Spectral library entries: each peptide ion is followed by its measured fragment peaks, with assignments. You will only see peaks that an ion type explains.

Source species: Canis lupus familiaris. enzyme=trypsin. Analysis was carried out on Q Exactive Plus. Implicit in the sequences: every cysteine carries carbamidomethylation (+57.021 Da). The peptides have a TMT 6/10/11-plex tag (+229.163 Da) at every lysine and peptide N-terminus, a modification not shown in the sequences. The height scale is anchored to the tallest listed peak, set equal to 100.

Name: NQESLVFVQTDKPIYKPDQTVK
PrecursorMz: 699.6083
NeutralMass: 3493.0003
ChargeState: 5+
mz_values: [101.071, 102.055, 120.081, 136.076, 219.149, 230.170, 247.145, 344.213, 376.275, 472.272, 475.347, 574.337, 601.313, 668.755, 670.336, 688.345, 704.450, 707.093, 718.933, 740.782, 773.436, 783.465, 801.430, 816.489, 823.997, 865.511, 900.498, 916.529, 1047.571, 1146.644]
intensity_values: [9.01, 8.49, 95.36, 16.62, 23.27, 100.00, 10.65, 10.48, 33.43, 19.35, 10.47, 9.02, 26.93, 27.34, 37.57, 63.29, 21.98, 8.08, 11.05, 17.65, 14.89, 33.97, 76.73, 20.53, 29.92, 41.31, 41.53, 32.29, 16.61, 7.37]
annotation: ["immonium Q", "immonium E", "immonium F", "immonium Y", "VF-CO internal", "cleaved tag", "VF internal", "b1", "y1", "b2", "y2", "TDK internal", "b3", "y11+++", "b4-H2O", "b4", "y4", "y12+++", "y8++", "y13+++", "a5", "y14+++", "b5", "y15+++", "y10++", "y16+++", "b6", "y6", "b7", "b8"]
Estimated confidence: confident

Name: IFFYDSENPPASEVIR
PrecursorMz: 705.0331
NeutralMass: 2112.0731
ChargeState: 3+
mz_values: [102.056, 120.081, 136.076, 175.119, 230.170, 315.259, 343.254, 386.219, 434.748, 490.323, 603.349, 637.390, 674.381, 771.436, 800.456, 868.487, 915.485, 1131.559]
intensity_values: [8.10, 22.06, 24.89, 13.12, 100.00, 19.26, 30.77, 4.85, 7.22, 24.99, 6.32, 15.43, 5.45, 22.04, 3.79, 16.65, 11.52, 3.81]
annotation: ["immonium E", "immonium F", "immonium Y", "y1", "cleaved tag", "a1", "b1", "y7++", "y8++", "b2", "y5", "b3", "y6", "y7", "b4", "y8", "b5", "b7"]
Estimated confidence: confident

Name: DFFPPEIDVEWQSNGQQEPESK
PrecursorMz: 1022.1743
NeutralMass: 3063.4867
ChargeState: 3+
mz_values: [101.072, 159.092, 227.103, 230.170, 315.146, 324.155, 345.198, 376.275, 455.212, 463.308, 492.264, 552.267, 592.352, 611.339, 639.334, 689.403, 736.388, 800.433, 818.446, 929.476, 946.503, 962.481, 1075.563, 1131.583, 1190.593, 1289.668, 1332.657, 1418.705]
intensity_values: [5.86, 39.43, 7.29, 23.43, 5.64, 7.14, 21.00, 15.73, 5.39, 25.15, 29.61, 25.78, 5.62, 17.93, 79.74, 100.00, 11.62, 6.72, 21.02, 6.61, 10.59, 17.31, 7.47, 8.56, 19.45, 6.41, 8.70, 14.36]
annotation: ["immonium Q", "immonium W", "PE internal", "cleaved tag", "WQ internal", "PPE internal", "b1", "y1", "PEID internal", "y2", "b2", "PPEID internal", "y3", "a3", "b3", "y4", "b4", "y5-H2O", "y5", "y6-NH3", "y6", "b6", "b7", "y8", "b8", "b9", "y10", "b10"]
Estimated confidence: confident